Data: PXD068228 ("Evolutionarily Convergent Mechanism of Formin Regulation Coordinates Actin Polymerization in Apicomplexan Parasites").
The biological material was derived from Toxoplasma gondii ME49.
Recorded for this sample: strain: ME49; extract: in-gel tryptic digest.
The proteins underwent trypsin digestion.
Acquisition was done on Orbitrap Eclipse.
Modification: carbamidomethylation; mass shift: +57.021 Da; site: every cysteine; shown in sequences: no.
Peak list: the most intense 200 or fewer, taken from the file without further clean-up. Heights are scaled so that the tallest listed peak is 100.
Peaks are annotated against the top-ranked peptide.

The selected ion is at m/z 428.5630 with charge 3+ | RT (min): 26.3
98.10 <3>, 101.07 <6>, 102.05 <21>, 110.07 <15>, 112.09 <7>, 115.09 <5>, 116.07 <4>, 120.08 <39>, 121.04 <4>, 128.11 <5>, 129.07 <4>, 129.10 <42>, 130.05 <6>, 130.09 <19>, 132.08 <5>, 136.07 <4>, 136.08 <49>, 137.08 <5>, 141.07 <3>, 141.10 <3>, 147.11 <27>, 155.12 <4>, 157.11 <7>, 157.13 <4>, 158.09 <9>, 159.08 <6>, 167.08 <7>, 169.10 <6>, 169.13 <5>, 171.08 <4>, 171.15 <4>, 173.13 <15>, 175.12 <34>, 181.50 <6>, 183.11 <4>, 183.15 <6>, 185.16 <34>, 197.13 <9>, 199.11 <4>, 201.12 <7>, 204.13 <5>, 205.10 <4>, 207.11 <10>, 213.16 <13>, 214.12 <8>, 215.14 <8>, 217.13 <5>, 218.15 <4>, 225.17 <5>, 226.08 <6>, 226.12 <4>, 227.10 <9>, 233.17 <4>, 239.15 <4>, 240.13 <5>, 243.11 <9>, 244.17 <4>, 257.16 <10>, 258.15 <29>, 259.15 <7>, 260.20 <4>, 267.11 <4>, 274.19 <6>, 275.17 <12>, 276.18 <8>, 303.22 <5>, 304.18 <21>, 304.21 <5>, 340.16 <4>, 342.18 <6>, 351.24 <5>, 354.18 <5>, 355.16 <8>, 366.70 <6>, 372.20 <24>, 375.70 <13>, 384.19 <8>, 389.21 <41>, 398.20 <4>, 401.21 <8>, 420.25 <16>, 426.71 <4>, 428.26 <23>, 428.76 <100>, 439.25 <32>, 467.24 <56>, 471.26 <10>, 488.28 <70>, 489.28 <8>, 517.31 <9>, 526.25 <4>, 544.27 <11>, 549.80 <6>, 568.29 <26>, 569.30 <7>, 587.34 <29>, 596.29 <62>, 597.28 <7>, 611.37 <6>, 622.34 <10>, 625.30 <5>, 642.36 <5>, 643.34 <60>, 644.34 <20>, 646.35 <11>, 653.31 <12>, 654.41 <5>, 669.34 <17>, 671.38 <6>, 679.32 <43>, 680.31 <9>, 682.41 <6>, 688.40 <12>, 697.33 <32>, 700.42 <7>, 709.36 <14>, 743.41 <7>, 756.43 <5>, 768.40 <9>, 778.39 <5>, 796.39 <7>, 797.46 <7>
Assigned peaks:
147.11	y1
275.17	y2
389.21	y3
488.28	y4
688.40	y6
304.18	b2
467.24	b3
596.29	b4
697.33	b5
796.39	b6
129.10	y1-H2O
130.09	y1-NH3
257.16	y2-H2O
258.15	y2-NH3
471.26	y4-NH3
671.38	y6-NH3
679.32	b5-H2O
680.31	b5-NH3
340.16	b5-H2O++
778.39	b6-H2O
276.18	a2
439.25	a3
568.29	a4
669.34	a5
768.40	a6
173.13	TV-CO internal
183.11	TV-H2O internal
201.12	TV internal
214.12	VN internal
243.11	NQ internal
342.18	VNQ internal
101.07	Q immonium
102.05	E immonium
112.09	R-NH3 immonium
120.08	F immonium
136.08	Y immonium
137.08	Y immonium iso1
489.28	y4 iso1
597.28	b4 iso1
Peptide call: RFYETVVNQK
Confidence: 0.99
Calculated mass: 1282.6670 Da; Precursor error: +0.1 ppm; Matched intensity: 50%; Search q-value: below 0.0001; Order not shown by the fragments: R1-F2